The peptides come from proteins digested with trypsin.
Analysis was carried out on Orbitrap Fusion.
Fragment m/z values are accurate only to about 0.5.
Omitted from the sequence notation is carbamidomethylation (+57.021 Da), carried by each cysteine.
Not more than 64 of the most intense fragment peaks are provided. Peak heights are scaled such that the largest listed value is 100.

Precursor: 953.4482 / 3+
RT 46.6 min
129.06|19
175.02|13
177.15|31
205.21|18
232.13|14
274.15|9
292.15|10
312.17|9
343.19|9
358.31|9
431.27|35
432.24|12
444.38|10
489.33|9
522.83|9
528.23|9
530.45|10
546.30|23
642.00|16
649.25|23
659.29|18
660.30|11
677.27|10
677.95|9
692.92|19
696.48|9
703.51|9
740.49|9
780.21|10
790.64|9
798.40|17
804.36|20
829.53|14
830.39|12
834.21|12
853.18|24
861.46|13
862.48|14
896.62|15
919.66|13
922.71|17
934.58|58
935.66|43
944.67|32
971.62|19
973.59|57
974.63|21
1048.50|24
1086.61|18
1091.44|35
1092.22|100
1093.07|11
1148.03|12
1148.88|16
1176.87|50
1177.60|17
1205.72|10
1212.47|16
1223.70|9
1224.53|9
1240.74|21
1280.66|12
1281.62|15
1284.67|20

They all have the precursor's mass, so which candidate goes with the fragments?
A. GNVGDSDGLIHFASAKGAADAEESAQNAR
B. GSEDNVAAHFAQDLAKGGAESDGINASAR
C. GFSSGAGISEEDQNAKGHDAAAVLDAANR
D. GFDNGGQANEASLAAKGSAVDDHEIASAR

C. Per candidate, the matched b and y ions number 4 for A, 4 for B, 20 for C and 6 for D.

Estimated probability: 99%
Labelled peaks: [(934.58, "y28³⁺"), (1176.87, "y23²⁺"), (431.27, "y4"), (1091.44, "y21²⁺"), (944.67, "b19²⁺"), (177.15, "a2"), (546.30, "y5"), (1240.74, "y25²⁺"), (971.62, "y10"), (205.21, "b2"), (659.29, "y6 or b8-H2O"), (1086.61, "y11"), (1212.47, "y24²⁺"), (829.53, "y8"), (175.02, "y1"), (861.46, "y17²⁺"), (1280.66, "y13"), (1148.03, "y22²⁺ or b24-H2O²⁺"), (432.24, "y4 13C"), (292.15, "b3"), (1205.72, "b25-H2O²⁺ or y12-H2O"), (1223.70, "y12"), (343.19, "y3-NH3"), (1224.53, "y12 13C"), (489.33, "b6-H2O"), (740.49, "y15²⁺ or y7-H2O")]